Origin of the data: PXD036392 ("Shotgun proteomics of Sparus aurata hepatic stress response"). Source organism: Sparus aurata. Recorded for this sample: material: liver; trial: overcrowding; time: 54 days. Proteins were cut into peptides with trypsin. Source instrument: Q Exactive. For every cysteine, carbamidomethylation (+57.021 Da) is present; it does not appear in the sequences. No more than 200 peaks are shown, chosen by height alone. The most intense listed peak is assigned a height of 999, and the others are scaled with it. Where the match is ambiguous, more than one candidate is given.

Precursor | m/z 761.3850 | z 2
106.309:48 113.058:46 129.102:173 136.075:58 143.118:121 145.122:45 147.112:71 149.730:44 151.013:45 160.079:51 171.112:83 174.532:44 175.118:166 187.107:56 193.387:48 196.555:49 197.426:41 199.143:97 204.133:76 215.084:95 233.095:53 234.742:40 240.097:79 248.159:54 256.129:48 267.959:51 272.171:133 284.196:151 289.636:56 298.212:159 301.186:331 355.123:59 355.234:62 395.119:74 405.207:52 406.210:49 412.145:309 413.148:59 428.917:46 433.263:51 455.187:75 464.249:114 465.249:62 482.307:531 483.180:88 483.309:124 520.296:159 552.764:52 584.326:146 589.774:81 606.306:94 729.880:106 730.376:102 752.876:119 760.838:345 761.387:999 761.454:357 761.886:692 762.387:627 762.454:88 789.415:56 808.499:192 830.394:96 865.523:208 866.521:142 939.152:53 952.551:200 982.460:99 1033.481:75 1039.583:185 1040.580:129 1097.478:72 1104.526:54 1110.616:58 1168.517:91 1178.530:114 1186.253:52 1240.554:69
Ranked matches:
1) (pyro)-QQDGASSGPTKPLPR (99%)
Modified residues: cyclisation to pyroglutamate on the N-terminus; Chemical formula: C64H104N20O23; Error: -1.9 ppm; Explained intensity: 55%; Source protein: Sarcosine dehydrogenase, mitochondrial (SARDH, A0A671WXX2); Protein positions: 48-62; Organism: Sparus aurata; Observed mass: 1520.755 Da; Order taken from the database: Q1-Q2, P9-K11, P12-L13
Explained peaks:
mz,ion
761.39,precursor(2+)
761.89,precursor(2+)+i
762.39,precursor(2+)+2i
482.31,y4
412.15,b4
865.52,y8
952.55,y9
808.50,y7
1039.58,y10
175.12,y1
520.30,y10(2+)
584.33,y12(2+)
866.52,y8+i
272.17,y2
1040.58,y10+i
483.31,y4+i
752.88,precursor-NH3(2+)
483.18,b5
240.10,b2
455.19,a5
395.12,b4-NH3
413.15,b4+i
355.12,b3
1110.62,y11
433.26,y8(2+)
256.13,int(GPT)